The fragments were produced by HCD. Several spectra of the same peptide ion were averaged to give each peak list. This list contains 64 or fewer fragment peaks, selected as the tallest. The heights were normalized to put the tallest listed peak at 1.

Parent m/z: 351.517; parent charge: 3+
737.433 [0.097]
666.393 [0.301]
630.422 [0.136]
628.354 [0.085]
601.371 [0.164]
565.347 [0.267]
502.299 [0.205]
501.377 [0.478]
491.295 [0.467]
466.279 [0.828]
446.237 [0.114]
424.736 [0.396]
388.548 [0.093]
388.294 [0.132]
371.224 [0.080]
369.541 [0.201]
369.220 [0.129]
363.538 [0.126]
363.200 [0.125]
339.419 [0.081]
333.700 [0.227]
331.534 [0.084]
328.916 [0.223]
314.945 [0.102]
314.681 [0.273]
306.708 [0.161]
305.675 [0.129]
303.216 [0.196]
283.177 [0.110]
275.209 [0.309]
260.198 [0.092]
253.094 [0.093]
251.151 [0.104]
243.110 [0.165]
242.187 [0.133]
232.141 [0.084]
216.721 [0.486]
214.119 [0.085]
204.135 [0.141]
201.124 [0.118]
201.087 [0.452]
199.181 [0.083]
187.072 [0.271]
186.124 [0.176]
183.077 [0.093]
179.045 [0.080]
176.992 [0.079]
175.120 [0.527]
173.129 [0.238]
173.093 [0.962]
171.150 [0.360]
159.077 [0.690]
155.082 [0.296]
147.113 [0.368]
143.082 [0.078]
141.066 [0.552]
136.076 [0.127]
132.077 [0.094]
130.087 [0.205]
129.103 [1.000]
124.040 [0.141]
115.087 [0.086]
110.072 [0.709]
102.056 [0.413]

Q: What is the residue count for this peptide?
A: Residue count: 9.

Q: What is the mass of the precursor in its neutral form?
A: The calculation (m/z − 1.00728) × 3 returns 1051.529 Da.

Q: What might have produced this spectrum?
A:
- GEEATVYKR [0.99]

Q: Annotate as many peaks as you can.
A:
102.056: immonium E
136.076: immonium Y
159.077: a2
175.120: y1
187.072: b2
283.177: y4^2+
303.216: y2
333.700: y5^2+
369.220: y6^2+
424.736: y7-H2O^2+
466.279: y3
565.347: y4
666.393: y5
737.433: y6